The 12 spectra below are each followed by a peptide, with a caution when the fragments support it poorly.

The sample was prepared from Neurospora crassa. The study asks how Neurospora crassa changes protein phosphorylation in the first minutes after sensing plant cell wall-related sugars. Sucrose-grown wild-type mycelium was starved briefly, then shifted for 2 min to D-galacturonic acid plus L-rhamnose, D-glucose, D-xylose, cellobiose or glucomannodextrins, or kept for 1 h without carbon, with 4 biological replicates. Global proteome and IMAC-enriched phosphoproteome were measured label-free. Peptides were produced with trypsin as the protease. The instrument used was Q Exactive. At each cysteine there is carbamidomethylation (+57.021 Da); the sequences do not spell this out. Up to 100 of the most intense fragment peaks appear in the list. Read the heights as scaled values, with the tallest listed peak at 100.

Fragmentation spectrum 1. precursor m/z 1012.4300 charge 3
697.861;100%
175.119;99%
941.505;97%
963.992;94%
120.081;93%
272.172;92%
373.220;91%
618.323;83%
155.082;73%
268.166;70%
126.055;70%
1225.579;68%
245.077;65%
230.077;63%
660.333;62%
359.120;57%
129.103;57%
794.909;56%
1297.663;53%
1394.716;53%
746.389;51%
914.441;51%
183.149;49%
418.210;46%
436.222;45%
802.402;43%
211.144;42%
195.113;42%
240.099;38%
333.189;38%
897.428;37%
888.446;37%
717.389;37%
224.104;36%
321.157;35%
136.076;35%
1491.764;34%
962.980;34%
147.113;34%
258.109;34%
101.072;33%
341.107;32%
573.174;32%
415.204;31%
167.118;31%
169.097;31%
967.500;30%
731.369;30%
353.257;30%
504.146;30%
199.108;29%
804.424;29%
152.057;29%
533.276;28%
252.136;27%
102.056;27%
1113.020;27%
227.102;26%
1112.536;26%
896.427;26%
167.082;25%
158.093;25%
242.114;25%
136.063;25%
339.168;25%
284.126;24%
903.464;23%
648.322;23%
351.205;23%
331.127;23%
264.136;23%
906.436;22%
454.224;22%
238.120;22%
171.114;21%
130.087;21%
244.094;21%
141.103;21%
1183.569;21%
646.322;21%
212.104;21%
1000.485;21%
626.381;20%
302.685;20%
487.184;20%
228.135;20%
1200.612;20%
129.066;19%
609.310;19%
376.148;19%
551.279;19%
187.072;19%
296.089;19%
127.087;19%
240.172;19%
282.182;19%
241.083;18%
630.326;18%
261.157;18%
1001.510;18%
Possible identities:
  GGDEQPEGFEDATPTTSGPSSGHS[Phospho]PTRPR selected as M+1: 0.50
  GGDEQPEGFEDATPTTSGPSS[Phospho]GHSPTRPR selected as M+1: 0.15
  GGDEQPEGFEDATPTTSGPS[Phospho]SGHSPTRPR selected as M+1: 0.10
  anything else: 0.25
The fragments leave the site open.
What each peak is (top candidate):
101.072	Imm-Q
102.056	Imm-E
120.081	Imm-F
158.093	y1-NH3
175.119	y1
230.077	b3
272.172	y2
331.127	a4
341.107	b4-H2O
359.120	b4
487.184	b5
609.310	y12-H3PO4²⁺
802.402	y16-H3PO4²⁺
888.446	y18-H3PO4²⁺
1225.579	y24-H3PO4²⁺

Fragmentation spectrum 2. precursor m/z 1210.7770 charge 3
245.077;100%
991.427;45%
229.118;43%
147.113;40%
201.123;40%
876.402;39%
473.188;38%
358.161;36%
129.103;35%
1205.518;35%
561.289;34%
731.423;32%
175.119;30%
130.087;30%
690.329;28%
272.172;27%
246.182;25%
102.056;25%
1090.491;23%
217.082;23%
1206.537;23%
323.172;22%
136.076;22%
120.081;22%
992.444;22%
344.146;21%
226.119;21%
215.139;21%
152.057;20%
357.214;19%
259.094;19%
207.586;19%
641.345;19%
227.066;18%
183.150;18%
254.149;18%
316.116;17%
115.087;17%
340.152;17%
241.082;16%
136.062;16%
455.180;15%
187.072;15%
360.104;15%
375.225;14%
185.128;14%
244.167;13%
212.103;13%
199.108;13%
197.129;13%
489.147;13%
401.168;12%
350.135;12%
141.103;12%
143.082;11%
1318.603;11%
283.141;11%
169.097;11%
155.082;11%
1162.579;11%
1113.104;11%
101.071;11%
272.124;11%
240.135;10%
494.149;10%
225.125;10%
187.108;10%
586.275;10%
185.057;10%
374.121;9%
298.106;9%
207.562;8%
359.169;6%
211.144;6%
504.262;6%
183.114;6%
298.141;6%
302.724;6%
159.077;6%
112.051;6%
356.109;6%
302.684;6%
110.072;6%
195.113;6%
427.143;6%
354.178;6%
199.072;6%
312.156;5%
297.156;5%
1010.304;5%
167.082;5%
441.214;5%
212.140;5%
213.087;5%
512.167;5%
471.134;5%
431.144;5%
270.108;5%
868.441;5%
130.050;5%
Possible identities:
  AAEES[Phospho]S[Phospho]DEEEDEDEIDIDELDVDGEEGEEVK selected as M+2: 0.99
Share of listed intensity explained: 40%
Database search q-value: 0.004
Protein's organism: Neurospora crassa
What each peak is:
102.056	Imm-E
115.087	a2
129.103	y1-H2O
130.087	y1-NH3
143.082	b2
147.113	y1
246.182	y2
272.124	b3
298.106	internal GEE-H2O
316.116	internal GEE
340.152	internal DEI-H2O
344.146	internal DID
356.109	internal DEE-H2O
357.214	y3-H2O
358.161	internal DEI
360.104	internal DED
374.121	internal DEE
375.225	y3
401.168	b4
431.144	internal DGEE
473.188	internal DEID
489.147	internal EDED
504.262	y4
561.289	y5
690.329	y6
876.402	y8
991.427	y9
1010.304	b9-H3PO4
1090.491	y10
1205.518	y11
1318.603	y12

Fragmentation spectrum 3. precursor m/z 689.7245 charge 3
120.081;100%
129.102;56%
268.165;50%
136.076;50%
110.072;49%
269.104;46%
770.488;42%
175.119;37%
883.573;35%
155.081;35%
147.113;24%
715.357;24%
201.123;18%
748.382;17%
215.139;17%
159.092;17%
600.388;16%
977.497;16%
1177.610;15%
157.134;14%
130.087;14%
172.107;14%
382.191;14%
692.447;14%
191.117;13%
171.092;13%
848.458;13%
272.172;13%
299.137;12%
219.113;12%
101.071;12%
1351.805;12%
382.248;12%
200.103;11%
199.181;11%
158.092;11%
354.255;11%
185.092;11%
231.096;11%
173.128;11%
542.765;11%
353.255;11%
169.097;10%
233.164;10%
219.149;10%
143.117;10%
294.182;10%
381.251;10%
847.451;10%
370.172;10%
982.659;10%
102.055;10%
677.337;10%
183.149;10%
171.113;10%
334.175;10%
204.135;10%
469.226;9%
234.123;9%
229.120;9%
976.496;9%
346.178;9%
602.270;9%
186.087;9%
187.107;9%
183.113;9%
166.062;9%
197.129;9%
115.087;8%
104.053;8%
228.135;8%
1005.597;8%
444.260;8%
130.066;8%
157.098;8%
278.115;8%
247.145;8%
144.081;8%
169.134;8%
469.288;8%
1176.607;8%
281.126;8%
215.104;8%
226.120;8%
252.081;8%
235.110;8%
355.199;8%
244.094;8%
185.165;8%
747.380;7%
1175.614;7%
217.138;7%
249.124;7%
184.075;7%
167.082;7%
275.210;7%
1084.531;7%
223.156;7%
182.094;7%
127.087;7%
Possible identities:
  MHIGYIPSNAVIGISKLPR selected as M+1: 0.99
Share of listed intensity explained: 29%
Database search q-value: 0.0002
Protein's organism: Neurospora crassa
What each peak is:
104.053	Imm-M
110.072	Imm-H
136.076	Imm-Y
158.092	y1-NH3
175.119	y1
269.104	b2
272.172	y2
281.126	internal PSN-H2O
299.137	internal PSN
334.175	internal IGY
370.172	internal PSNA
382.191	b3
542.765	b10²⁺
600.388	y5
602.270	b5
715.357	b6
770.488	y7
883.573	y8
1084.531	b10
1351.805	y13

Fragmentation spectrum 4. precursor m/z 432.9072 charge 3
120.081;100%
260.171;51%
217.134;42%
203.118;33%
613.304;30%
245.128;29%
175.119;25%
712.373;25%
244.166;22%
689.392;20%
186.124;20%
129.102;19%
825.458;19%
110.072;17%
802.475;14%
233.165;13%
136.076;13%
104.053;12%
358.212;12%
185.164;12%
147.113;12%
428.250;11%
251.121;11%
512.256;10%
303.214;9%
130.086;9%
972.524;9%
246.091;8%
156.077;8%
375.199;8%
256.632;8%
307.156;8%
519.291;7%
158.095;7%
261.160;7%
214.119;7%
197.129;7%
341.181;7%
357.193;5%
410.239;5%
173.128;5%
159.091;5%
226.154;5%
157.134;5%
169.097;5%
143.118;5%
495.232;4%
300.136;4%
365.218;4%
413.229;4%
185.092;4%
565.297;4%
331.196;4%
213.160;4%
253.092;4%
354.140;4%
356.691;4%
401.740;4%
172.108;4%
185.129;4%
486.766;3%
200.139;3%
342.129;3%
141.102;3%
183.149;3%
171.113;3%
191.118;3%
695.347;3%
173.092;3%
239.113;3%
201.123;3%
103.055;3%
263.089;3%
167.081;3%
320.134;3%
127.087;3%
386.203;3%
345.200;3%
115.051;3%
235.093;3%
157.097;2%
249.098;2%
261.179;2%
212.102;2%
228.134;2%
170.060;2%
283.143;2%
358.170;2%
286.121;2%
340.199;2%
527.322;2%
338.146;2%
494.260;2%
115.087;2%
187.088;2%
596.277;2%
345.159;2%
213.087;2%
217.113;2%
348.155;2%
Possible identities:
  GGIPFLVTHDAR[Methyl]: 0.45
  GGIPFLVTHD[Methyl]AR: 0.25
  anything else: 0.30
The fragments leave the site open.
What each peak is (top candidate):
110.072	Imm-H
115.051	b2
120.081	Imm-F
172.108	y1-NH3
200.139	a3
228.134	b3
256.632	y4²⁺
260.171	y2
307.156	y5²⁺
354.140	internal THD
356.691	y6²⁺
358.170	y3-NH3
358.212	internal IPF
375.199	y3
413.229	y7²⁺
486.766	y8²⁺
495.232	y4-NH3
512.256	y4
596.277	y5-NH3
613.304	y5
695.347	y6-NH3
712.373	y6
825.458	y7
972.524	y8

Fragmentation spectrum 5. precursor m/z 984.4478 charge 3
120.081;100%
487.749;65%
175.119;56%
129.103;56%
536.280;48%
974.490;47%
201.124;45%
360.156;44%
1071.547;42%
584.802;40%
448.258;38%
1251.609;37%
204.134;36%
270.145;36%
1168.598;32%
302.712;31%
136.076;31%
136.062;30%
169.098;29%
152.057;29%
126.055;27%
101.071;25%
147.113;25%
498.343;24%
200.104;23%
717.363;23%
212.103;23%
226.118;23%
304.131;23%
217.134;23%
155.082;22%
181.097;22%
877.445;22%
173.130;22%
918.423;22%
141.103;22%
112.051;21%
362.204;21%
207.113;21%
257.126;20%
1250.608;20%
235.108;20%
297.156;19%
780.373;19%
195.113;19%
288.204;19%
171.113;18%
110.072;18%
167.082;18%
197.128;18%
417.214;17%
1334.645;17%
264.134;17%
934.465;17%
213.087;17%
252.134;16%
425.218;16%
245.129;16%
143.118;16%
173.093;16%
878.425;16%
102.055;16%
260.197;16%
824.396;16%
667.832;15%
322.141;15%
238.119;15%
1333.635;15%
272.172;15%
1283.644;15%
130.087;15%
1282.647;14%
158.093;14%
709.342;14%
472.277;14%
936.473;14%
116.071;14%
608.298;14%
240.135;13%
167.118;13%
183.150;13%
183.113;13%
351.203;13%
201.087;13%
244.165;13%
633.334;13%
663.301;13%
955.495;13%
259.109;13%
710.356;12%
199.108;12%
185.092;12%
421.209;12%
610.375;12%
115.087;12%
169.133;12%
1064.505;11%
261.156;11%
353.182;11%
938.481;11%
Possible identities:
  NST[Phospho]PPPSMGAAAPFDFGGPPPPTASATSSR selected as M+1: 0.55
  NS[Phospho]TPPPSMGAAAPFDFGGPPPPTASATSSR selected as M+1: 0.25
  NSTPPPS[Phospho]MGAAAPFDFGGPPPPTASATSSR selected as M+1: 0.05
The fragments leave the site open.
Protein's organism: Neurospora crassa
What each peak is (top candidate):
120.081	Imm-F
158.093	y1-NH3
175.119	y1
200.104	internal GAA
212.103	internal GGP
240.135	internal AAP
245.129	y2-NH3
252.134	y5-H2O²⁺
270.145	internal PTA
360.156	internal PFD
487.749	y10²⁺
536.280	y11²⁺
584.802	y12²⁺
608.298	y6
663.301	b7-H3PO4
780.373	y8
877.445	y9
974.490	y10
1071.547	y11
1168.598	y12
1282.647	y14
1283.644	y14+i

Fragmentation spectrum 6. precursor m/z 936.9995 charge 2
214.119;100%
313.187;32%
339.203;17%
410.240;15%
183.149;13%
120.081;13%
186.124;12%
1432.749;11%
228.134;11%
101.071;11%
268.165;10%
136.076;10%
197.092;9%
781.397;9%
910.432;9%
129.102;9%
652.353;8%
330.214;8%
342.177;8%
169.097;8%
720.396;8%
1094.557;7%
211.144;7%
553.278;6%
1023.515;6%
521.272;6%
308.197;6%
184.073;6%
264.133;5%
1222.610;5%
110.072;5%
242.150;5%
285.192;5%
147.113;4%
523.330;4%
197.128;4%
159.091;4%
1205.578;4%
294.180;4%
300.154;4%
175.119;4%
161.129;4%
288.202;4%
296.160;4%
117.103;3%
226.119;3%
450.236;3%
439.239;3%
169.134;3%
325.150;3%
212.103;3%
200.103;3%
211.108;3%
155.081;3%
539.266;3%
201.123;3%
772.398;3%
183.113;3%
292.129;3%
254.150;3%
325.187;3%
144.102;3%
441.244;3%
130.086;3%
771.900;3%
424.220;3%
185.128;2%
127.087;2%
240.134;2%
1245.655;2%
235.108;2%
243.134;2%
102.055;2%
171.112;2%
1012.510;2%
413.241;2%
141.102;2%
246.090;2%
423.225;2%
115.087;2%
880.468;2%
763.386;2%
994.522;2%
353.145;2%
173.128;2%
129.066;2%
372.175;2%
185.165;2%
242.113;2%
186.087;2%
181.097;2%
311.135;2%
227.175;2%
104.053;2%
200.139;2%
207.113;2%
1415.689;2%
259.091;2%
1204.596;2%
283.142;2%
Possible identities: no confident match

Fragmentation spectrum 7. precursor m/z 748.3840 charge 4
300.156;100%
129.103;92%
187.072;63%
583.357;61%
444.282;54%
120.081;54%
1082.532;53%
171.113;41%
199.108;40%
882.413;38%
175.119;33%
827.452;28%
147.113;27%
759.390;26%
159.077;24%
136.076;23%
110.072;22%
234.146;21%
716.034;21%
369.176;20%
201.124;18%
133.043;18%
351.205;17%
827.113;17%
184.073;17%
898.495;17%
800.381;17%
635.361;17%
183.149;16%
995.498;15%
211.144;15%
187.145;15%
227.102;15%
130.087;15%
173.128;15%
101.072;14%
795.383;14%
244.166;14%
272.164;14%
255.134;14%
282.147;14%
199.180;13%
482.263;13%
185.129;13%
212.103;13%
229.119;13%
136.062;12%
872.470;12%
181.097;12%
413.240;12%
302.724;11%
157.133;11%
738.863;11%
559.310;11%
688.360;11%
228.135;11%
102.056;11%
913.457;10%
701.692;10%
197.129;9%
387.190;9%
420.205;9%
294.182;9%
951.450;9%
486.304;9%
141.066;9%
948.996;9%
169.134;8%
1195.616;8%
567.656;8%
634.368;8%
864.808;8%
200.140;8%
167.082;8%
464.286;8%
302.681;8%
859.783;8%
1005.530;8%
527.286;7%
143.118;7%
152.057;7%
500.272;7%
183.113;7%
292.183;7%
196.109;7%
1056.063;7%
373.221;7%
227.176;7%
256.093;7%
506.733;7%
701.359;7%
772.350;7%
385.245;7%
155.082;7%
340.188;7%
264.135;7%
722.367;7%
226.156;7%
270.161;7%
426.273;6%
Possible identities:
  TPTISLT[Phospho]RPTETSRPVTATSQ[Deamidated]TPPLTR: 0.25
  TPTISLTRPT[Phospho]ETSRPVTATSQTPPLTR selected as M+1: 0.15
  TPTISLT[Phospho]RPTETSRPVTATSQTPPLTR selected as M+1: 0.10
  TPTISLTRPTETS[Phospho]RPVTATSQTPPLTR selected as M+1: 0.10
  anything else: 0.40
What each peak is (top candidate):
102.056	Imm-E
171.113	a2
175.119	y1
181.097	b2-H2O
199.108	b2
272.164	a3
282.147	b3-H2O
292.183	y5²⁺
300.156	b3
385.245	a4
413.240	b4
482.263	b5-H2O
486.304	y4
500.272	b5
583.357	y5
995.498	b18²⁺

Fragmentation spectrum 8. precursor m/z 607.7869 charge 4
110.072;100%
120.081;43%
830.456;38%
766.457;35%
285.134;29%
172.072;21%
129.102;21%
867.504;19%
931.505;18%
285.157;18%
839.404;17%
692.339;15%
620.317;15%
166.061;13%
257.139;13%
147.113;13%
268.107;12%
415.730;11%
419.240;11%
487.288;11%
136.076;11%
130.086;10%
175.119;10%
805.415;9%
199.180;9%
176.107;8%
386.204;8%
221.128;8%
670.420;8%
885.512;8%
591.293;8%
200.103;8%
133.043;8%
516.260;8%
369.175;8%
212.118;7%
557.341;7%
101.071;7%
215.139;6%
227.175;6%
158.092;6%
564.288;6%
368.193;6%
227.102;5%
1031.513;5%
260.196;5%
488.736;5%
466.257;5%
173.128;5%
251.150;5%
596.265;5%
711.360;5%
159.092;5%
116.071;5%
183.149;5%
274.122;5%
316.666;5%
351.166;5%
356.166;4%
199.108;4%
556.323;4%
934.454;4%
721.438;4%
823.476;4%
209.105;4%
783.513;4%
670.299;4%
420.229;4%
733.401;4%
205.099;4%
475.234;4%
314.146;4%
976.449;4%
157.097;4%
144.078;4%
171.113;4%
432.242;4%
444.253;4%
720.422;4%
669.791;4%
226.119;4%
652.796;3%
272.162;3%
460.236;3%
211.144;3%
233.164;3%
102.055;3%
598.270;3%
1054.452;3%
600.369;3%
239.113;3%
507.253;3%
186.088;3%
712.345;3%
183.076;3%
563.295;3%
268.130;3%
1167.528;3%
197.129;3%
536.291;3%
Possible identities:
  FHAQNLHTMEELHFTGNCLK selected as M+1: 0.98
Share of listed intensity explained: 39%
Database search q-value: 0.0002
Protein's organism: Neurospora crassa
What each peak is:
101.071	Imm-Q
102.055	Imm-E
110.072	Imm-H
120.081	Imm-F
129.102	y1-H2O
130.086	y1-NH3
133.043	Imm-C(cam)
147.113	y1
257.139	a2
260.196	y2
285.134	b2
314.146	internal AQN
356.166	b3
420.229	y3
475.234	b8²⁺
488.736	y8²⁺
516.260	y4-H2O
591.293	y5
596.265	b10-H2O²⁺
598.270	b5
669.791	b11²⁺
670.299	b11²⁺+i
692.339	y6
711.360	b6
839.404	y7
976.449	y8

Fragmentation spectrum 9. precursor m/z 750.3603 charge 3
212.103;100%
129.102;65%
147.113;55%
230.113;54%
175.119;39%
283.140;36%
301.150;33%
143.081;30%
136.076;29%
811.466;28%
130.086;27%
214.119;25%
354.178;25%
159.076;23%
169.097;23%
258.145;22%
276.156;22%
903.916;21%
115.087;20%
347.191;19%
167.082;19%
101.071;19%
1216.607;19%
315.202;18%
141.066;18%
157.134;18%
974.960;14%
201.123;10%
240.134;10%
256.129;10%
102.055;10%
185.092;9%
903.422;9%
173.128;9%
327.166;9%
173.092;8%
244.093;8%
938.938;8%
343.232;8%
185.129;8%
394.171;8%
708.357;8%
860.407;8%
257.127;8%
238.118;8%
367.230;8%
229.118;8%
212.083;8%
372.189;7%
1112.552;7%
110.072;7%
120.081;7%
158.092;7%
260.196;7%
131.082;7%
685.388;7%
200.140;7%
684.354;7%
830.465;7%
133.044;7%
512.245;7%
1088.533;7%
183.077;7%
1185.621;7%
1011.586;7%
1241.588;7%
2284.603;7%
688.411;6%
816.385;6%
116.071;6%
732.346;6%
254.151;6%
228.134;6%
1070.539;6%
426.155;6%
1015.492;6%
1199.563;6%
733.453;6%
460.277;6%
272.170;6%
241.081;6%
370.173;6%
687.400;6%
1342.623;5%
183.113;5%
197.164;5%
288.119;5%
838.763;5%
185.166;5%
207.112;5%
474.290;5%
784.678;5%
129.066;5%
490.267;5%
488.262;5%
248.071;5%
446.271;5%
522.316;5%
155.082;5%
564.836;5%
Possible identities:
  ASAAAASSSEAQQEEDRVLAEK selected as M+1: 0.95
  ASAAAASSSEAQ[Deamidated]QEEDRVLAEK: 0.05
Either deamidation, or the instrument picked a heavier isotope.
Share of listed intensity explained: 51%
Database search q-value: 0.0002
Protein's organism: Neurospora crassa
What each peak is (top candidate):
101.071	Imm-Q
102.055	Imm-E
129.102	y1-H2O
130.086	y1-NH3
131.082	a2
141.066	b2-H2O
147.113	y1
159.076	b2
212.103	b3-H2O
214.119	internal AAA
230.113	b3
258.145	y2-H2O
276.156	y2
283.140	b4-H2O
288.119	internal SEA
301.150	b4
347.191	y3
354.178	b5-H2O
372.189	b5
460.277	y4
512.245	b7-H2O
708.357	y12²⁺
816.385	y14²⁺
830.465	y7
903.422	y16²⁺
903.916	y16²⁺+i
938.938	y17²⁺
1070.539	y9-H2O
1216.607	y10

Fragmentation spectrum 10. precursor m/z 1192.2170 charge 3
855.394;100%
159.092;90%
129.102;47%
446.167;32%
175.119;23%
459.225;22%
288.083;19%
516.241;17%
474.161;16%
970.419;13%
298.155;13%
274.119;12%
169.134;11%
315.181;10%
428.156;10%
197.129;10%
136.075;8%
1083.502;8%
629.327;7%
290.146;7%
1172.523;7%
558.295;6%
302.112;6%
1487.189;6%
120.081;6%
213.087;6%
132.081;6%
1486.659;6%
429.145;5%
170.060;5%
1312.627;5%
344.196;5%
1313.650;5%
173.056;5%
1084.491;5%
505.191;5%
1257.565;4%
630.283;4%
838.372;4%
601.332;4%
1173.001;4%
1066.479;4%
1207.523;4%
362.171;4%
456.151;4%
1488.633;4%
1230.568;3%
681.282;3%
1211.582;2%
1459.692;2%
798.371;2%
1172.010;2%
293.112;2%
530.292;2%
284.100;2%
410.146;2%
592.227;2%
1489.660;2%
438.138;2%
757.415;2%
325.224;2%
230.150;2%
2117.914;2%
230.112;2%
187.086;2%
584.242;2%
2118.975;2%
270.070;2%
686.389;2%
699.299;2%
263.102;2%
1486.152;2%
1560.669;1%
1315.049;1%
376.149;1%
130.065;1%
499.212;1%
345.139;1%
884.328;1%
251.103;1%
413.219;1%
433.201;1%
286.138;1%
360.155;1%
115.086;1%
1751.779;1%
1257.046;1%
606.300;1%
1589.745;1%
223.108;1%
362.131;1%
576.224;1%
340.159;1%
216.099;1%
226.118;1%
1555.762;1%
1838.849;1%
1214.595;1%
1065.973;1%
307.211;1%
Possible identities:
  GDDWKPVFDVAPDYESYEFTKLDPQNPEDR selected as M+2: 0.99
Share of listed intensity explained: 75%
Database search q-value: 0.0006
Protein's organism: Neurospora crassa
What each peak is:
120.081	Imm-F
136.075	Imm-Y
159.092	Imm-W
169.134	internal PV-CO
173.056	b2
175.119	y1
197.129	internal PV
213.087	internal PD
223.108	internal SY-CO
226.118	internal PQ
230.150	internal TK
251.103	internal SY
263.102	internal FD
270.070	b3-H2O
274.119	internal DW-CO
286.138	internal DVA
288.083	b3
290.146	y2
293.112	internal YE
302.112	internal DW
315.181	internal WK
325.224	internal KPV
340.159	internal PQN
344.196	internal PVF
362.171	internal VFD
376.149	internal PDY
446.167	a4
456.151	b4-H2O
459.225	internal PVFD
474.161	b4
499.212	y4-NH3
505.191	internal PDYE
516.241	y4
584.242	b5-H2O
606.300	y10²⁺
629.327	internal PVFDVA
630.283	y5
681.282	internal PQNPED
699.299	b6
798.371	b7
838.372	y7-NH3
855.394	y7
970.419	y8
1065.973	y17²⁺
1066.479	y9-NH3
1083.502	y9
1172.010	y19²⁺
1172.523	b20-H2O²⁺
1173.001	b20-NH3²⁺
1207.523	y20²⁺
1211.582	y10
1230.568	b11
1312.627	y11
1459.692	y12
1838.849	y15

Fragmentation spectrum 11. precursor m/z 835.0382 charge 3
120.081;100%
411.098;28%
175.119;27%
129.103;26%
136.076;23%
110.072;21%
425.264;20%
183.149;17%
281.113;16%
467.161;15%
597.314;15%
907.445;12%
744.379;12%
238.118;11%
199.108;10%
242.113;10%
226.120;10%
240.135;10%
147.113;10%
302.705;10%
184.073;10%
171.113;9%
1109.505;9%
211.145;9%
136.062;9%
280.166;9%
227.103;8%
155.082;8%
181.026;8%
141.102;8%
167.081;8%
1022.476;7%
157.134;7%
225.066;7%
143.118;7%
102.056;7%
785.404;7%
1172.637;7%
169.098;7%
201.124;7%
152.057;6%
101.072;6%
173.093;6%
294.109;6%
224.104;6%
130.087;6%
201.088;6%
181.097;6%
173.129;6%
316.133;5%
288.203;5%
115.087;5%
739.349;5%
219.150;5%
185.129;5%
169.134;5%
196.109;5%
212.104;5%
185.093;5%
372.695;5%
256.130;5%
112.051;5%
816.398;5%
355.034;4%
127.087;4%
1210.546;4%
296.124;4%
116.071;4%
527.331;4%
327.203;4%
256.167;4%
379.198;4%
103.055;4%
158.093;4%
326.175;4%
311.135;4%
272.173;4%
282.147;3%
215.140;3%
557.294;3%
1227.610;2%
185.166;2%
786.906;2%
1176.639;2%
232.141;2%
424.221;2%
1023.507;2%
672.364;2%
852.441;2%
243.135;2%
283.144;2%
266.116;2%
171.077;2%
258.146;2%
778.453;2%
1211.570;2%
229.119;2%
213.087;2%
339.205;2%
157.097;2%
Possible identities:
  SGPLS[Phospho]PAM[Oxidation]LSGPTTSDYFGDHIR selected as M+1: 0.80
  SGPLSPAM[Oxidation]LS[Phospho]GPTTSDYFGDHIR selected as M+1: 0.10
The fragments leave the site open.
Protein's organism: Neurospora crassa
What each peak is (top candidate):
110.072	Imm-H
120.081	Imm-F
136.076	Imm-Y
158.093	y1-NH3
175.119	y1
224.104	b3-H2O
238.118	internal GPT-H2O
240.135	internal LSG-H2O
242.113	b3
256.130	internal GPT
258.146	internal LSG
288.203	y2
316.133	internal PAM[Oxidation]
372.695	y6²⁺
424.221	b5-H3PO4
425.264	y3
597.314	y5
739.349	b8-H3PO4
744.379	y6
852.441	b9-H3PO4
907.445	y7
1022.476	y8
1109.505	y9
1210.546	y10

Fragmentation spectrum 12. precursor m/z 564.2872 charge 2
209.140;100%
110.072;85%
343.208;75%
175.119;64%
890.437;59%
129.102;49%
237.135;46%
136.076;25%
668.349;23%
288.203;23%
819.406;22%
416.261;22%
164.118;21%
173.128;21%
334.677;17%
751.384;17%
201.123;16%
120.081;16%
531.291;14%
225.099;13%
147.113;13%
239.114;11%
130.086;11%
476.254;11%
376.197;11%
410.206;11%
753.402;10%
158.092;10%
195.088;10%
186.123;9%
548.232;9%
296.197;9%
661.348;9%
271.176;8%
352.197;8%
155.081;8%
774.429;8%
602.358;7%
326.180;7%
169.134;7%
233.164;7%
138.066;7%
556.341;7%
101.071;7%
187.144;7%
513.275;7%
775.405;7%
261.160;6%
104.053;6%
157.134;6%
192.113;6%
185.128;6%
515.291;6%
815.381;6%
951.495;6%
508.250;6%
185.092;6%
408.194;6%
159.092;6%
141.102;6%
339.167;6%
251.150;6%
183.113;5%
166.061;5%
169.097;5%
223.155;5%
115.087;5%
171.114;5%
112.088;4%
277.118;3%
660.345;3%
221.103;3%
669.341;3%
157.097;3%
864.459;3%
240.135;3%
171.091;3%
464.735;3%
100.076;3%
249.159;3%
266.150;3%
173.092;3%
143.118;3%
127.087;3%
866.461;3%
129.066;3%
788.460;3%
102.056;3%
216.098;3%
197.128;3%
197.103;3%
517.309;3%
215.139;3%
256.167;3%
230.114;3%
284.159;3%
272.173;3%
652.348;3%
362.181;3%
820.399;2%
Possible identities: no reliable match